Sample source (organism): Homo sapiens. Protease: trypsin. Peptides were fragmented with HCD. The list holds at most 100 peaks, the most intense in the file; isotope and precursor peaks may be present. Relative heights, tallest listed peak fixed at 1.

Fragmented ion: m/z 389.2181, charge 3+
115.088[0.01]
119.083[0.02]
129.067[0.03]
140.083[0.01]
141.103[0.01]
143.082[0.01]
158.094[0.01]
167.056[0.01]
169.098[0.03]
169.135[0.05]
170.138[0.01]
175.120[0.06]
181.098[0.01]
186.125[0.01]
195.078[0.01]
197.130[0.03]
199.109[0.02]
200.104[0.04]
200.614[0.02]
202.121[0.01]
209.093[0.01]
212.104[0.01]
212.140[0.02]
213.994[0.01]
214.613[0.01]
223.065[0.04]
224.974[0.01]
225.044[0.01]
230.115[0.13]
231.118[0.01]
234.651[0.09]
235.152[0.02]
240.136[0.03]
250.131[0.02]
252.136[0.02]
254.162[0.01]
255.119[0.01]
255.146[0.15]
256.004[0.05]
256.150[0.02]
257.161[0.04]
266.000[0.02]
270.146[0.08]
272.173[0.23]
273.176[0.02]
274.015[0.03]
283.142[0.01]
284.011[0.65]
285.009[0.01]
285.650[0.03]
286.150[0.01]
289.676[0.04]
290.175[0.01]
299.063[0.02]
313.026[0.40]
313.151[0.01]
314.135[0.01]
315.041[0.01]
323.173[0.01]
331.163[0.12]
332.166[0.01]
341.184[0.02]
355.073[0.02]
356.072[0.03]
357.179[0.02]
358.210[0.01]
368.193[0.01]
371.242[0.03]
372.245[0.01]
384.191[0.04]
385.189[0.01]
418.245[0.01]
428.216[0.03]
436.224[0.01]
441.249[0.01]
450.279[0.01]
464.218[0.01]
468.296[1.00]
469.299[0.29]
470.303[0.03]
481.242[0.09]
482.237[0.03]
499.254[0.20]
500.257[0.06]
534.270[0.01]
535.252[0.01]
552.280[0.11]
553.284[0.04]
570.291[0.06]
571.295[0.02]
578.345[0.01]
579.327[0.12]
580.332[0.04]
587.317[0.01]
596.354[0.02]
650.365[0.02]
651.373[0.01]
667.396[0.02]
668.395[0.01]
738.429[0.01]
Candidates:
  TQTPAAQPVPR (very strong)
PTMs: none
Chemical formula: C50H84N16O16
Error: +6.3 ppm
Explained intensity: 67%
From protein: Parafibromin (CDC73, Q6P1J9)
Protein's organism: Homo sapiens
Fragment assignments: y1 (175.120), y2 (272.173), y3 (371.242), y3^2+ (186.125), y4 (468.296), y4^2+ (234.651), y5 (596.354), y6 (667.396), y7 (738.429), y8^2+ (418.245), b2 (230.115), b3 (331.163), b4 (428.216), b5 (499.254), b6 (570.291), y1-17 (158.094), y2-18 (254.162), y2-17 (255.146), y5-17 (579.327), y6-17 (650.365), b2-18 (212.104), b3-18 (313.151), b3-17 (314.135), b5-18 (481.242), b6-18 (552.280), a2 (202.121), internal AA-28 (115.088), internal PA-28 (141.103), internal AA (143.082), internal PA (169.098), internal PV-28 (169.135), internal TP-18 (181.098), internal PV (197.130), internal TP (199.109), internal AQ (200.104), internal PAA (240.136), internal TPA-18 (252.136), internal TPA (270.146), internal TPAA (341.184), internal PAAQ (368.193), internal PV-28 iso1 (170.138), b2 iso1 (231.118), y4^2+ iso1 (235.152), y2-17 iso1 (256.150), y2 iso1 (273.176), b3 iso1 (332.166), y3 iso1 (372.245), y4 iso1 (469.299), y4 iso2 (470.303), b5 iso1 (500.257), b6-18 iso1 (553.284), b6 iso1 (571.295), y5-17 iso1 (580.332), y6-17 iso1 (651.373), y6 iso1 (668.395)